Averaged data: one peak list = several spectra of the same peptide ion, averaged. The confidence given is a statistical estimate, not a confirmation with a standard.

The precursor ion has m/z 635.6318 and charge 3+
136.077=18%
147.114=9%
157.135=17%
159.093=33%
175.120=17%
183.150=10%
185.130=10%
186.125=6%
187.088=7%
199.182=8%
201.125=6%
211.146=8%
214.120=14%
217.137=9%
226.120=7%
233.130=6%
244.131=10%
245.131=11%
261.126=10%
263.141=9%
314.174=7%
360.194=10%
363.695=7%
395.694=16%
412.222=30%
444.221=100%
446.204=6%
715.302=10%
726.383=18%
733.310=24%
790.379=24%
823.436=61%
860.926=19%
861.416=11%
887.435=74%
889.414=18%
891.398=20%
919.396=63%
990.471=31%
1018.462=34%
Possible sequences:
  DTRGDTSWVPPEM[+15.9949]IER | 0.90
Molecular formula: C80H125N23O29S; Intensity explained: 72%; Bond coverage: 5 of 15; From protein: Ferrienterobactin receptor (fepA, P05825); Organism: Escherichia coli
Ions assigned: 175.120 [y1] | 790.379 [y6] | 395.694 [y6++] | 887.435 [y7] | 444.221 [y7++] | 733.310 [b7] | 919.396 [b8] | 1018.462 [b9] | 726.383 [y6-CH4SO] | 363.695 [y6-CH4SO++] | 823.436 [y7-CH4SO] | 412.222 [y7-CH4SO++] | 715.302 [b7-H2O] | 891.398 [a8] | 990.471 [a9] | 233.130 [internal M[+15.9949]I-CO] | 261.126 [internal M[+15.9949]I] | 159.093 [W immonium]

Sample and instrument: The sample material stems from Escherichia coli. Fragmentation by HCD.